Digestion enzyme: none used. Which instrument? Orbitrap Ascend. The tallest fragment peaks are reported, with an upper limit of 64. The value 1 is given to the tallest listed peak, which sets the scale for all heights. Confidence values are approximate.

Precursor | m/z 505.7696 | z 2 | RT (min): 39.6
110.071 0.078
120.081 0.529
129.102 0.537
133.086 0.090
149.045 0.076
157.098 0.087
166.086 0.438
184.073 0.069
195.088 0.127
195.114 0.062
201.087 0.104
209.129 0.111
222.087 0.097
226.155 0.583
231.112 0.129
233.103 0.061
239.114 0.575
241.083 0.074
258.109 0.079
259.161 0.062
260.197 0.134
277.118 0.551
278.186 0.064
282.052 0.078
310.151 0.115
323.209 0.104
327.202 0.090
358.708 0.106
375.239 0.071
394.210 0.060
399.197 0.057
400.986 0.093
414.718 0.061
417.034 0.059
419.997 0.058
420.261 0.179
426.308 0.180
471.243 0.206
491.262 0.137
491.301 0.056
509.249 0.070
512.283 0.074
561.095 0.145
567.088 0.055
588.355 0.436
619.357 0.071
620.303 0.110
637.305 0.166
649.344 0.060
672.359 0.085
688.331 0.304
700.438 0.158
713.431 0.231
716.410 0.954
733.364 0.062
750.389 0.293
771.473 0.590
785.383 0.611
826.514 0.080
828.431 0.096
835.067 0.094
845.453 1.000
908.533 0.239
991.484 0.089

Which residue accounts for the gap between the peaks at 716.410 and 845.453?
The gap comes to 129.043. The residue that fits is glutamate (E), residue mass 129.043.

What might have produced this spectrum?
KPPPPAQEF, near certain, 99%

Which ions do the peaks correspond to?
120.081 -> Imm-F; 166.086 -> y1; 195.114 -> int PP; 209.129 -> b2-NH3; 226.155 -> b2; 258.109 -> int QE; 259.161 -> b5(2+); 277.118 -> y2-H2O; 323.209 -> b3; 358.708 -> b7(2+); 394.210 -> int PPAQ; 414.718 -> b8-NH3(2+); 420.261 -> b4; 491.262 -> int PPPAQ; 588.355 -> b6; 620.303 -> int PPPAQE; 688.331 -> y6; 716.410 -> b7; 785.383 -> y7; 828.431 -> b8-NH3; 845.453 -> b8
Probably co-isolated: THAAQQLKL [z=2] - 239.114 -> b2; 260.197 -> y2; 310.151 -> b3; 509.249 -> b5; 637.305 -> b6; 700.438 -> y6; 750.389 -> b7; 771.473 -> y7; 908.533 -> y8